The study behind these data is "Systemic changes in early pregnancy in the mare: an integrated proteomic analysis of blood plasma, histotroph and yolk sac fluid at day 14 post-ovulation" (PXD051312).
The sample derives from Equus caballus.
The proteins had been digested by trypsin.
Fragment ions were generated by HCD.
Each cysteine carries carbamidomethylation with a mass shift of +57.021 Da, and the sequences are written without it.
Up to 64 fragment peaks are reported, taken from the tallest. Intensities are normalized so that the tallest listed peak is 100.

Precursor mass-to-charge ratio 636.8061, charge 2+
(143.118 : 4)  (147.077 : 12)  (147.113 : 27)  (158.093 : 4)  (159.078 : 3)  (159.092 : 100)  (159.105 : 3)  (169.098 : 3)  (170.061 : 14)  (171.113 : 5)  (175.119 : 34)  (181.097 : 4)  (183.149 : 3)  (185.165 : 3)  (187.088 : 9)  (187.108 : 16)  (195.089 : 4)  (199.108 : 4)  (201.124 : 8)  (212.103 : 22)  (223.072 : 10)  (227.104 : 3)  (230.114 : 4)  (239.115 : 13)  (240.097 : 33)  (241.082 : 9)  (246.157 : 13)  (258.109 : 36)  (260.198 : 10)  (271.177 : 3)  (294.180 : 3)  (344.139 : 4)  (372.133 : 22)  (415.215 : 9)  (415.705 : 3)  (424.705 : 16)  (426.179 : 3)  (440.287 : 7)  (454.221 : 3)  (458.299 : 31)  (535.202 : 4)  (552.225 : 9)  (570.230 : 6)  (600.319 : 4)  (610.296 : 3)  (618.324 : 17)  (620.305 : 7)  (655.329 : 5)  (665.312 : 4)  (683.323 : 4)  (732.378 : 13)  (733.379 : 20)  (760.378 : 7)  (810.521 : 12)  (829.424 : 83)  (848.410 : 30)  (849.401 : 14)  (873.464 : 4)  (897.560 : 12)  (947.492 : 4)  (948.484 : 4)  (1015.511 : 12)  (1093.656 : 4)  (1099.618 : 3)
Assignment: EQWPNCPTIK
Conf.: very high
Modified residues: only the fixed ones
Formula: C56H85N15O17S
Calculated mass: 1271.5969 Da
Mass error: +0.6 ppm
Cleavages seen: 7 of 9
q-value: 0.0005
Protein's organism: Equus caballus
Observed mass: 1271.598 Da
Explained peaks: imm(W) 159.092, y7 829.424, b2 258.109, b2-18 240.097, y4 458.299, y1 147.113, internal PNC 372.133, internal PN 212.103, y5 618.324, y6 732.378, y8 1015.511, y2 260.198, b2-17 241.082, y7^2+ 415.215, y4-18 440.287, internal PT-28 171.113, internal PT-18 181.097, internal PNCPTI 683.323, internal PT 199.108, y5-18 600.319, a2 230.114, b3-18 426.179